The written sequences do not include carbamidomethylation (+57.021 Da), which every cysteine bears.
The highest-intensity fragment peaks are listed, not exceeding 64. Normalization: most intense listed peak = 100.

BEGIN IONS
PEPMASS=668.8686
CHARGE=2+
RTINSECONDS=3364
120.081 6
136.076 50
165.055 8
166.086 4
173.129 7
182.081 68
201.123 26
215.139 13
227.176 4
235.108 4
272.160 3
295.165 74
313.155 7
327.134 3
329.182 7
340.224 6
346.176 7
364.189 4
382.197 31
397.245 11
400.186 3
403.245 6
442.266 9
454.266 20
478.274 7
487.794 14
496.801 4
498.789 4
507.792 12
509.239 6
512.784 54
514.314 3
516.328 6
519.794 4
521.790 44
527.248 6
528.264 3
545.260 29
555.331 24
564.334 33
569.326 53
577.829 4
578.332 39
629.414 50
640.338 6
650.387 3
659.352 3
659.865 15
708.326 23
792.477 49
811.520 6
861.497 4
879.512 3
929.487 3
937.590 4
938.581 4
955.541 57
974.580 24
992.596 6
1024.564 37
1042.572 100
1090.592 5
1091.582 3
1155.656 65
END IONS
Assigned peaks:
y1 +Y 182.081
y2 +L 295.165
y3 +S 382.197
y4 +Y 545.260
y5 +Y 708.326
y8 +RLL 1090.592
b3 +VFR 403.245
b4 +L 516.328
b5 +L 629.414
b6 +Y 792.477
b7 +Y 955.541
b7 2+ 478.274
b8 +S 1042.572
b8 2+ 521.790
b9 +L 1155.656
b9 2+ 578.332
y3-H2O 364.189
y4-H2O 527.248
b8-H2O 1024.564
b8-H2O 2+ 512.784
b9-H2O 2+ 569.326
p-H2O 2+ 659.865
SL-CO internal 173.129
SL internal 201.123
LL internal 227.176
YY internal 327.134
F immonium 120.081
Y immonium 136.076
What it could be:
1. VFRLLYYSLY, confident
Mods: none | Matched intensity: 77% | Cleavages seen: 8 of 9 | Observed mass: 1335.723 Da | Order not shown by the fragments: V1-F2

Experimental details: The sample: run type: standard. Fragmentation type: HCD. No biological sample was used; the peptides were synthesised.